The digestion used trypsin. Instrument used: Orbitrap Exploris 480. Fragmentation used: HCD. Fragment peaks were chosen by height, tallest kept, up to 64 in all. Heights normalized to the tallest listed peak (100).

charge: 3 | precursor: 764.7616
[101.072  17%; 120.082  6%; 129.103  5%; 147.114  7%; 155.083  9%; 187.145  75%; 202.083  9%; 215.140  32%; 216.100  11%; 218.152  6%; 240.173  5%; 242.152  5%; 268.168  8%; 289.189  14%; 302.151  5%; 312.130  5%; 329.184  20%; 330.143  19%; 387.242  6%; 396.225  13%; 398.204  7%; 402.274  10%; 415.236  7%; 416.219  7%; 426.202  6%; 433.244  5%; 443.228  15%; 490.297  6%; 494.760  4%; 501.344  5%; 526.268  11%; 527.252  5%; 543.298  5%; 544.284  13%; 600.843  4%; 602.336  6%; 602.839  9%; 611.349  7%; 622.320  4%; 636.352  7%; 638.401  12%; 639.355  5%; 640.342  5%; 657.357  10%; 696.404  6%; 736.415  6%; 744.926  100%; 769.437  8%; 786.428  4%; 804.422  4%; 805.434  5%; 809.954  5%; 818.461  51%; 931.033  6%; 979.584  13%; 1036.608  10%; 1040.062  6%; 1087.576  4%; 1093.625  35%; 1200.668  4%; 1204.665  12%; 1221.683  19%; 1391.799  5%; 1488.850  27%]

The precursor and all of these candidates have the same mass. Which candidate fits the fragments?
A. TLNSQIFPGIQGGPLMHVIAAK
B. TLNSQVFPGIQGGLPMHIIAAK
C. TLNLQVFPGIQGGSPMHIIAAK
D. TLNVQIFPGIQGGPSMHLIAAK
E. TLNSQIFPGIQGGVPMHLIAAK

A, TLNSQIFPGIQGGPLMHVIAAK. In terms of matched b and y ions, the counts are 23 for A, 7 for B, 6 for C, 6 for D and 20 for E.

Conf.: near certain
Fragment assignments: 101.07 -> imm. Q, 120.08 -> imm. F, 129.10 -> y1-18, 147.11 -> y1, 155.08 -> int(PG), 187.15 -> a2, 202.08 -> int(NS), 215.14 -> b2, 216.10 -> int(SQ), 218.15 -> y2, 242.15 -> int(QI), 268.17 -> int(PGI), 289.19 -> y3, 302.15 -> int(FPG), 329.18 -> b3, 330.14 -> int(NSQ), 396.23 -> int(PGIQ), 398.20 -> b4-18, 402.27 -> y4, 415.24 -> int(IFPG), 416.22 -> b4, 443.23 -> int(LNSQ), 490.30 -> y9^2, 501.34 -> y5, 526.27 -> b5-18, 527.25 -> b5-17, 544.28 -> b5, 602.84 -> y12-17^2, 611.35 -> y12^2, 638.40 -> y6, 639.36 -> b6-18, 640.34 -> b6-17, 657.36 -> b6, 696.40 -> y14^2, 736.42 -> y15-17^2, 744.93 -> y15^2, 769.44 -> y7, 786.43 -> b7-18, 804.42 -> b7, 809.95 -> y16-17^2, 818.46 -> y16^2, 979.58 -> y9, 1036.61 -> y10, 1093.63 -> y11, 1204.67 -> y12-17, 1221.68 -> y12, 1391.80 -> y14, 1488.85 -> y15